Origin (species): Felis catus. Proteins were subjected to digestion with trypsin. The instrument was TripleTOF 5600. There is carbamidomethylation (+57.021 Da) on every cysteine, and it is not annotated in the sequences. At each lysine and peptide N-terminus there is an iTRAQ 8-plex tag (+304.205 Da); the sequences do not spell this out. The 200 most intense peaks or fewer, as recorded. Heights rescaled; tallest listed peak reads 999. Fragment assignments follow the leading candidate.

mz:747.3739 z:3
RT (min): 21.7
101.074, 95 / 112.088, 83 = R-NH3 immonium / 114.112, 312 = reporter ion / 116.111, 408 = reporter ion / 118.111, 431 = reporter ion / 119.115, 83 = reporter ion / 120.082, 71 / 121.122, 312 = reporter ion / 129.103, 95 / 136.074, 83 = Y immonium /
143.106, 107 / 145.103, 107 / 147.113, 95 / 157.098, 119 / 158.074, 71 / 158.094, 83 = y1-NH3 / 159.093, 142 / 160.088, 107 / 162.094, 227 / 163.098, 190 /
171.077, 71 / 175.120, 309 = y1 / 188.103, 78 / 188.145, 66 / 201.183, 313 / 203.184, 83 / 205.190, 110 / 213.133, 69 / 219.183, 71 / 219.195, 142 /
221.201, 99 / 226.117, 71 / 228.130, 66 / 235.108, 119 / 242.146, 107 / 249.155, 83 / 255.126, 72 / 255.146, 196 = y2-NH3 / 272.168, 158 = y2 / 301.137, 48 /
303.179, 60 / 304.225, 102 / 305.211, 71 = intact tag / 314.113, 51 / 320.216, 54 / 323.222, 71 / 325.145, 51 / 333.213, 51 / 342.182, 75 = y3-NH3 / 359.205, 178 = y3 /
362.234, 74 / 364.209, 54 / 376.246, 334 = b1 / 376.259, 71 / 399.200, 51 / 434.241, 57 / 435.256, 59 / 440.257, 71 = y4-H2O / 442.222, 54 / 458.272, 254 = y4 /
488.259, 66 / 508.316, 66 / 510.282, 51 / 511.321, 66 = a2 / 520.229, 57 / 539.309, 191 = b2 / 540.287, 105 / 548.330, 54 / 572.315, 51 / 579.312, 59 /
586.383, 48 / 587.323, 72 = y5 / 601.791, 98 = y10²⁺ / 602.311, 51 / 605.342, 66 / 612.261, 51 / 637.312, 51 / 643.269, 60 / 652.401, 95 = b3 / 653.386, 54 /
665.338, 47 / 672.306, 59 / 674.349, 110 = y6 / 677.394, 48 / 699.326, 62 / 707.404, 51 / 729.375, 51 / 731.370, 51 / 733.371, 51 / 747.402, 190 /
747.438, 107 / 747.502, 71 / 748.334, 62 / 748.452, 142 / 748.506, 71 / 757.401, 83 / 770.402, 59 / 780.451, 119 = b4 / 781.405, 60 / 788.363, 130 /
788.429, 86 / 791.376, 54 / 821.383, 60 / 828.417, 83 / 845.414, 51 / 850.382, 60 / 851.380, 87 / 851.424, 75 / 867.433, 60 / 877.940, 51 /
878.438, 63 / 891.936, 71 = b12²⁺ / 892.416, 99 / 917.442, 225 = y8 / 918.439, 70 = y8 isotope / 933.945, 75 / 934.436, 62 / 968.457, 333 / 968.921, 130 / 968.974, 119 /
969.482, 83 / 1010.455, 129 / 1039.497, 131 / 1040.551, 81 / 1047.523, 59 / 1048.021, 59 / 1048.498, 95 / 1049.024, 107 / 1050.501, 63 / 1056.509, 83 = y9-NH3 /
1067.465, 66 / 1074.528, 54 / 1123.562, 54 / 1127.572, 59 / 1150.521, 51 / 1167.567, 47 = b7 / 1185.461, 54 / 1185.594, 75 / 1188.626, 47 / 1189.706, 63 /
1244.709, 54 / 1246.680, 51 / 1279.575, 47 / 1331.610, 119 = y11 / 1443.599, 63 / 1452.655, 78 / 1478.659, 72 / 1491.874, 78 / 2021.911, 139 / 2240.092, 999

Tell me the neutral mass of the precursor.
2239.100 Da [(m/z − 1.00728) × 3].

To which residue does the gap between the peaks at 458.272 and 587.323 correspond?
Delta = 129.051; match: glutamate (E) (residue mass 129.043).

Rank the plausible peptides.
{"AYLQEEERENSEVSPR": "99%"}